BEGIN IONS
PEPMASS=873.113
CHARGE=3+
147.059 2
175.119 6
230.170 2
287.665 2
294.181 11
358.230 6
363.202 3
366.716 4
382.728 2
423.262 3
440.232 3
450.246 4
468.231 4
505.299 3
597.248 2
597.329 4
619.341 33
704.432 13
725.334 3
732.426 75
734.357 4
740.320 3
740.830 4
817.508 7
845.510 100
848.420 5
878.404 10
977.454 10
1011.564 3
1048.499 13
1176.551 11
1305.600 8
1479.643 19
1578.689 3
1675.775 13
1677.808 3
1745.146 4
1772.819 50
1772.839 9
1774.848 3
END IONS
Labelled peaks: [(175.119, "y1"), (450.246, "y3"), (848.420, "y6"), (977.454, "y7"), (1048.499, "y8"), (1176.551, "y9"), (1305.600, "y10"), (1479.643, "y11"), (740.320, "y11++"), (1675.775, "y13"), (1772.819, "y14"), (358.230, "b1"), (505.299, "b2"), (619.341, "b3"), (732.426, "b4"), (845.510, "b5"), (878.404, "y14-NH3++"), (704.432, "a4"), (294.181, "int(PPV)"), (468.231, "int(PPVC[Propionamide])"), (725.334, "int(PPVC[Propionamide]EQ)"), (230.170, "whole tag")]
Peptide matches: {"[TMT6plex]-QFNLIPPVC[Propionamide]EQAENHFFQR": "99%"}
Modified residues: a TMT 6/10/11-plex tag on the N-terminus and propionamide on C9; Chemical formula: C116[13C]4H178N31[15N]O32S; Bond coverage: 14 of 18; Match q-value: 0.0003; Source protein: Voltage-gated potassium channel subunit beta-3 (Kcnab3, P97382); Location: 90-108; Organism: Mus musculus; Stretches of unproven order: P7-V8, N14-F16, F17-Q18

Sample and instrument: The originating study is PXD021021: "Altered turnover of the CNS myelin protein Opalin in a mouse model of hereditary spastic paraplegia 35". Taxonomy: Mus musculus. Sample details: material: brain myelin; mixed conditions: wild type and FA2H knockout at 6, 13 and 17 months. Digestion enzyme: trypsin. Mass spectrometer used: LTQ Orbitrap Velos. Charge deconvolution was applied to those fragments whose charge was readable.